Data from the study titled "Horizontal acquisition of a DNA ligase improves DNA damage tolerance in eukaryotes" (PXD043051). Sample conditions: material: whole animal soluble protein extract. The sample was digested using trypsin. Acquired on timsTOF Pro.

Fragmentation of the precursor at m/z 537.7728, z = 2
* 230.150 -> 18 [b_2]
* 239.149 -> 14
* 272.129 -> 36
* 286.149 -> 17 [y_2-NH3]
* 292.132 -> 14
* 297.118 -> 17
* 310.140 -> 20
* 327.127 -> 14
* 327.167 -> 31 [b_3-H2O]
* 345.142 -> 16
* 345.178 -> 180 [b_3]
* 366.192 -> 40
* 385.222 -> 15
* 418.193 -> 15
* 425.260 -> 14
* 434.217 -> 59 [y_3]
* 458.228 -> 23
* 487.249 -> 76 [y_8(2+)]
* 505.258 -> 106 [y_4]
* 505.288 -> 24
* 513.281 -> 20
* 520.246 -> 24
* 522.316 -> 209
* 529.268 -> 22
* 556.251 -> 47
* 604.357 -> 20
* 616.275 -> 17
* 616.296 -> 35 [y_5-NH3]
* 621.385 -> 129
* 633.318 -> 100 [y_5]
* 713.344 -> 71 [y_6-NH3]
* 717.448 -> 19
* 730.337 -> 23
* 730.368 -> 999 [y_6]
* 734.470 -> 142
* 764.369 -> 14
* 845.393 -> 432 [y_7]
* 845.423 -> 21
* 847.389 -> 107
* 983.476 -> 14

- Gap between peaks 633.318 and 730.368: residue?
  Peak-to-peak difference 97.050; matches proline (P), residue mass 97.053.

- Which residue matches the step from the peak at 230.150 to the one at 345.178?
  Taking the difference yields 115.028, in agreement with aspartate (D), residue mass 115.027.

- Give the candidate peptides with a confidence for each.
  TKDPQAMQR
Estimated confidence: near certain, 99%
Next best: -

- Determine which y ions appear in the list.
  y3, y4, y5, y6, y7 and y8.